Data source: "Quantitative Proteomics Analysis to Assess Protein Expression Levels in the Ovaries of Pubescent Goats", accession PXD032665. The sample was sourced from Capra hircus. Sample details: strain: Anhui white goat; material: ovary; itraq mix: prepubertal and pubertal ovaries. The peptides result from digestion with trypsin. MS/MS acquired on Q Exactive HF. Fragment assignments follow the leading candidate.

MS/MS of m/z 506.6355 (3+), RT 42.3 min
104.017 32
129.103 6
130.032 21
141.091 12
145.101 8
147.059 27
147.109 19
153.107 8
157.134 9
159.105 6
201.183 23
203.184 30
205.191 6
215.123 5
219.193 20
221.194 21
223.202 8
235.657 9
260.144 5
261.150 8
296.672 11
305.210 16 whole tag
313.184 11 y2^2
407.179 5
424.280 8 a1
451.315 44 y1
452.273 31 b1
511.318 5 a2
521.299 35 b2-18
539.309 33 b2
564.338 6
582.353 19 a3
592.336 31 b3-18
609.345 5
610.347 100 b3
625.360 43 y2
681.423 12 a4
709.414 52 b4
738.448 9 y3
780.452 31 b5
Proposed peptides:
#1 [iTRAQ8plex]-FSAVALC[Propionamide]K[iTRAQ8plex], fairly confident
Mods: an iTRAQ 8-plex tag on the N-terminus, propionamide on C7 and an iTRAQ 8-plex tag on K8 | Precursor error: -3.3 ppm | Bond coverage: 7 of 7 | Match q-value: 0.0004 | Protein match: ubiquitinyl hydrolase 1 (UCHL1, A0A452F7W2) | Residues: 239-246 | Measured neutral mass: 1516.885 Da | Order not fixed by the main ion series: none